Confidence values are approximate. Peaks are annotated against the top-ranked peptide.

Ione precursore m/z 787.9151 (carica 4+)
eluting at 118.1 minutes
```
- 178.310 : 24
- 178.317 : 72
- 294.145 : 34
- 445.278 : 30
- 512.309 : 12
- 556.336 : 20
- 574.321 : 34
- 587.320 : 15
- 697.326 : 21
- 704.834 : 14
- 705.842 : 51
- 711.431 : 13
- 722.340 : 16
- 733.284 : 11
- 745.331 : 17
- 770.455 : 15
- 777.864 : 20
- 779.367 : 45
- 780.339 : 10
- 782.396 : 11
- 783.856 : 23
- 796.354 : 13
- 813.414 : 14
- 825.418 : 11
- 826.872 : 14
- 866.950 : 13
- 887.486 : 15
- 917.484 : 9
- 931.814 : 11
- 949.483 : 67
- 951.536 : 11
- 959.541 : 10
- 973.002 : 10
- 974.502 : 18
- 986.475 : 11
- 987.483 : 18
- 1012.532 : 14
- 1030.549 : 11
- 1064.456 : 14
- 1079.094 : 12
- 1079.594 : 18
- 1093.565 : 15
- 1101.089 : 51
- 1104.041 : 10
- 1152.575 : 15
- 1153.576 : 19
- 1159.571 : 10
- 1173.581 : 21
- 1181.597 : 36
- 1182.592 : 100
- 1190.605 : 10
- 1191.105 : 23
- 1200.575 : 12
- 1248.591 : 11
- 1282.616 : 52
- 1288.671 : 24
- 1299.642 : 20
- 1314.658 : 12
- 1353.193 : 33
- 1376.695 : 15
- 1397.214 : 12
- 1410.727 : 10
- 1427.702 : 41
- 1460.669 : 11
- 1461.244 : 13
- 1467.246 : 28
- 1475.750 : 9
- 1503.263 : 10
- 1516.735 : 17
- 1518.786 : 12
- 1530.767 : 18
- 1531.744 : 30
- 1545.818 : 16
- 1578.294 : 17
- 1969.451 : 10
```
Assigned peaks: 445.278 (c4); 574.321 (c5); 770.455 (z8); 866.950 (c16^2); 887.486 (z19^2); 931.814 (c27^3); 949.483 (c8); 951.536 (z20^2); 959.541 (y20^2); 974.502 (c29^3); 1101.089 (z23^2); 1153.576 (b22^2); 1173.581 (b23-NH3^2); 1190.605 (c23^2); 1191.105 (c23^2 M+1); 1248.591 (c11); 1288.671 (z26^2); 1353.193 (z27^2); 1376.695 (c12); 1397.214 (c27^2); 1461.244 (c29^2); 1467.246 (z29^2); 1475.750 (c13)
Putative peptide: KADIEMPFDPSKVVASGPGLEHGKVGEAGLL 0.90
Molecular formula: C140H226N36O44S; Precursor error: +1.2 ppm; Intensity explained: 31%; Backbone bonds with an ion: 12 of 30; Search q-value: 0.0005; From protein: Filamin-B (FLNB, O75369); Residues: 1124-1154; Order not shown by the fragments: K1-A2, D3-I4, M6-F8, D9-S11, V14-S16, G17-H22, K24-E27, A28-G29

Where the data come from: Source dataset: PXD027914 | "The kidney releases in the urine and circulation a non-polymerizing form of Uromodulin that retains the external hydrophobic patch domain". Origin (species): Homo sapiens. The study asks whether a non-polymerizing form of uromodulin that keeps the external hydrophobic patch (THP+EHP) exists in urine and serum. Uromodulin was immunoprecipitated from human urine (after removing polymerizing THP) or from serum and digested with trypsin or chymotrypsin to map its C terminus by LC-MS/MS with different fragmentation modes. Sample conditions: method: Orbitrap Fusion Lumos, chymotrypsin digest, EThcD. Proteins were cut into peptides with chymotrypsin. Fragmentation mode: EThcD.